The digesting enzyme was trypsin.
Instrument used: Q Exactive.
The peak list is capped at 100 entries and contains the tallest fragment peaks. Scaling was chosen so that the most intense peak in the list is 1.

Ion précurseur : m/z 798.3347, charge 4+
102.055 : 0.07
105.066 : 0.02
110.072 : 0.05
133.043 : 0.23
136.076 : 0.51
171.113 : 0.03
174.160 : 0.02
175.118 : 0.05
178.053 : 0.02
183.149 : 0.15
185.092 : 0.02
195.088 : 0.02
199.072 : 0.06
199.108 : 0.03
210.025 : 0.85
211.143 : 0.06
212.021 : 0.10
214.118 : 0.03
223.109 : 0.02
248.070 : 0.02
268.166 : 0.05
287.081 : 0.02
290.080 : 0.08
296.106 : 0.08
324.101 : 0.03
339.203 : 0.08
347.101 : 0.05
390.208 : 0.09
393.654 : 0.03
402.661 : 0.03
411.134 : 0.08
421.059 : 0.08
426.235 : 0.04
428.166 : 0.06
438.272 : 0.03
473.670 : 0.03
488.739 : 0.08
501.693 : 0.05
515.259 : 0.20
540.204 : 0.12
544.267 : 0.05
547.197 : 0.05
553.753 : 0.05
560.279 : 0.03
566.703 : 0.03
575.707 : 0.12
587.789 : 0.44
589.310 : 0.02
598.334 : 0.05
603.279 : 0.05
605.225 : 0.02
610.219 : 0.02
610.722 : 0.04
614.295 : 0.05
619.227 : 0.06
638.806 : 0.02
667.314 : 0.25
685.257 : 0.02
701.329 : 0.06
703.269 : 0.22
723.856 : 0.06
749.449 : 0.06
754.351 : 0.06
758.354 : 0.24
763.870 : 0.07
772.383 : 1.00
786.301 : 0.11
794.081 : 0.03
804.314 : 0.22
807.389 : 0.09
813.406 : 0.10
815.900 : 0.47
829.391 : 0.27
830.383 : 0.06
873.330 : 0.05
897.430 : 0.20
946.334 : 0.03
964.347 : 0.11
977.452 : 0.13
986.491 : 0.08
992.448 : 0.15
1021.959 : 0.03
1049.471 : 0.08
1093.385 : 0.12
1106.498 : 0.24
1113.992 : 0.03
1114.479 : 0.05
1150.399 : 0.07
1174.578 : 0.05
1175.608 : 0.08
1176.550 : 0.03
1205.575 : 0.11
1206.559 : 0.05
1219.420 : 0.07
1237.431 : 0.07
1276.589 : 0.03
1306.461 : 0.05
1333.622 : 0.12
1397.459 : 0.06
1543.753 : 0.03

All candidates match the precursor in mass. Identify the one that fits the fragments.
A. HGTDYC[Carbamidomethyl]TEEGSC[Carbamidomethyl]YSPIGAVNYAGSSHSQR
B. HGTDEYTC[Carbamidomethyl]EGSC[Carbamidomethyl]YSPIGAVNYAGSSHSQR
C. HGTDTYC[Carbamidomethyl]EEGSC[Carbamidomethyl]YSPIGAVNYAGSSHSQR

B

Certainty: 99%
Peaks accounted for:
  102.06 Imm-E
  110.07 Imm-H
  133.04 Imm-C(cam)
  136.08 Imm-Y
  171.11 int(IG)
  175.12 y1
  183.15 int(PI-CO)
  185.09 int(SP)
  195.09 b2
  211.14 int(PI)
  214.12 int(VN)
  248.07 int(SC[Carbamidomethyl])
  268.17 int(PIG)
  290.08 int(C[Carbamidomethyl]E)
  296.11 int(C[Carbamidomethyl]Y-CO)
  324.10 int(C[Carbamidomethyl]Y)
  339.20 int(PIGA)
  347.10 int(C[Carbamidomethyl]EG)
  390.21 y3
  393.65 b7-H2O 2+
  402.66 b7 2+
  411.13 int(SC[Carbamidomethyl]Y)
  438.27 int(PIGAV)
  473.67 b8-H2O 2+
  515.26 y15 3+
  540.20 b5
  544.27 y16 3+
  547.20 b9 2+
  553.75 y10 2+
  566.70 b10-H2O 2+
  575.71 b10 2+
  603.28 y11 2+
  610.22 b11-H2O 2+
  614.30 y5
  619.23 b11 2+
  638.81 y12 2+
  667.31 y13 2+
  685.26 b6-H2O
  701.33 y6
  703.27 b6
  723.86 y14 2+
  758.35 y7
  763.87 y15-NH3 2+
  772.38 y15 2+
  786.30 b7-H2O
  794.08 prec-NH3 4+
  804.31 b7
  807.39 y16-NH3 2+
  815.90 y16 2+
  829.39 y8
  897.43 y17 2+
  946.33 b8-H2O
  964.35 b8
  977.45 y18 2+
  992.45 y9
  1049.47 y20 2+
  1093.39 b9
  1106.50 y10
  1113.99 y21 2+
  1150.40 b10
  1205.58 y11
  1219.42 b11-H2O
  1237.43 b11
  1276.59 y12
  1333.62 y13
  1397.46 b12
  1543.75 y15